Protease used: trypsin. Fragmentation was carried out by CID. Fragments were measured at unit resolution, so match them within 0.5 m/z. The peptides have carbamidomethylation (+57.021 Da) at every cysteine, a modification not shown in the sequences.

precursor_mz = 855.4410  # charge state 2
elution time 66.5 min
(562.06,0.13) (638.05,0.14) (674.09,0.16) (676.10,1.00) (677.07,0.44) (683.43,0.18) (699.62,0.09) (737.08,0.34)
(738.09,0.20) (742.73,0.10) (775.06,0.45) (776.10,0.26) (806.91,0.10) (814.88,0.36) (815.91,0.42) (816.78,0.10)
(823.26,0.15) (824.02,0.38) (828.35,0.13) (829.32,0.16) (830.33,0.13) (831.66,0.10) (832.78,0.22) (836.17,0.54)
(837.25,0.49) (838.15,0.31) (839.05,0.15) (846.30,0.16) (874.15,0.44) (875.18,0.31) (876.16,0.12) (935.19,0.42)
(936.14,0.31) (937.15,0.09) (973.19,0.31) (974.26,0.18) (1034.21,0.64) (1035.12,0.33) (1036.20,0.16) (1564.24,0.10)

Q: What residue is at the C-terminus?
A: Lysine, i.e. K.

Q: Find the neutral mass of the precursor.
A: By the relation M = (m/z − 1.00728) × 2, M is 1708.867 Da.

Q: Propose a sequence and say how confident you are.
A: (-17.03)-QNSPLDVVVVNDSGGVK
Confidence: almost certain, 99%

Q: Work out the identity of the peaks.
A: 562.06: y6; 638.05: b6; 676.10: y7; 677.07: y7 13C; 699.62: y14(2+); 737.08: b7; 738.09: b7 13C; 742.73: y15(2+); 775.06: y8; 776.10: y8 13C; 836.17: b8; 846.30: precursor-H2O(2+); 874.15: y9; 875.18: y9 13C; 935.19: b9; 936.14: b9 13C; 973.19: y10; 974.26: y10 13C; 1034.21: b10; 1035.12: b10 13C

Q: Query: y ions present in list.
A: y6, y7, y8, y9, y10, y14 and y15.